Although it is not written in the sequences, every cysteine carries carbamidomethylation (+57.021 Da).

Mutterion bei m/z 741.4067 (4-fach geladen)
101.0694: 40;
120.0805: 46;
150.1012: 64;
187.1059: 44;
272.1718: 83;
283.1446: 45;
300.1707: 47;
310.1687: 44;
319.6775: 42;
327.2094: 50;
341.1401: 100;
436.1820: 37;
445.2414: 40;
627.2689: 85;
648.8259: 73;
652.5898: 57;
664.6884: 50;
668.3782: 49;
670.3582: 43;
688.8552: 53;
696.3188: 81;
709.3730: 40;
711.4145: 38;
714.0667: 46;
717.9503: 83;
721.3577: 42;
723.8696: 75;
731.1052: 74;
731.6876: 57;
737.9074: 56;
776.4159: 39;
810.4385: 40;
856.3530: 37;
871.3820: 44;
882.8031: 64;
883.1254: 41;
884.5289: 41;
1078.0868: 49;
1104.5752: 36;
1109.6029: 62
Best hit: not identified
Observed mass: 2961.598 Da

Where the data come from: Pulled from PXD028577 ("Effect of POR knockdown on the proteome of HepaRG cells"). Organism of origin: Homo sapiens. Conditions of this sample: strain: HepaRG; material: differentiated HepaRG cells; genotype: vector control. The digest was prepared with trypsin. Instrument: 6550 iFunnel Q-TOF LC/MS.